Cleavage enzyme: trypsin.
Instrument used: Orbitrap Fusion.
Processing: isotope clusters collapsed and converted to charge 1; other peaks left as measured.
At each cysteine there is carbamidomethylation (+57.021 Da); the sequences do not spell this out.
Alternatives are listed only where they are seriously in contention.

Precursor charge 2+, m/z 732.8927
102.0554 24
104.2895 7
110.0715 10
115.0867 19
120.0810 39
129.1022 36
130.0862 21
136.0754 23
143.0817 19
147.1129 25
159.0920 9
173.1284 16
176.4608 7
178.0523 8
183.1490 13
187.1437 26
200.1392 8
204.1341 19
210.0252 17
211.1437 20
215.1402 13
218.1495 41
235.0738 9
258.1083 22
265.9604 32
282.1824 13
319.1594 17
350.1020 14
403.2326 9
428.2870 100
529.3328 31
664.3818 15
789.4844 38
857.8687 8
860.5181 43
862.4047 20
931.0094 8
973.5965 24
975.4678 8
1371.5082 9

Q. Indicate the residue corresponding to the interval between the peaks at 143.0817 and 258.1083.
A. Gap of 115.0266 observed, consistent with residue mass 115.0269 for aspartate (D).

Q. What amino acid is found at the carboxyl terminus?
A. Lysine (K)

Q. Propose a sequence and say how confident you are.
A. AADSM(+15.99)LAFLTPIAK
Chance of being right: 99%

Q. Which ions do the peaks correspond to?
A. 428.2870 -> y4, 860.5181 -> y8, 218.1495 -> y2, 120.0810 -> imm F, 789.4844 -> y7, 129.1022 -> y1-H2O, 529.3328 -> y5, 187.1437 -> internal LT-CO, 147.1129 -> y1, 973.5965 -> y9, 258.1083 -> b3, 130.0862 -> y1-NH3, 211.1437 -> internal PI, 115.0867 -> a2, 143.0817 -> b2, 350.1020 -> internal DSM(+15.99), 282.1824 -> internal PIA, 183.1490 -> internal PI-CO, 215.1402 -> internal LT, 235.0738 -> internal SM(+15.99), 200.1392 -> y2-H2O

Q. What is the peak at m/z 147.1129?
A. m/z: 147.1129 | Ion: y1 | Description: the last residue (K), charge 1+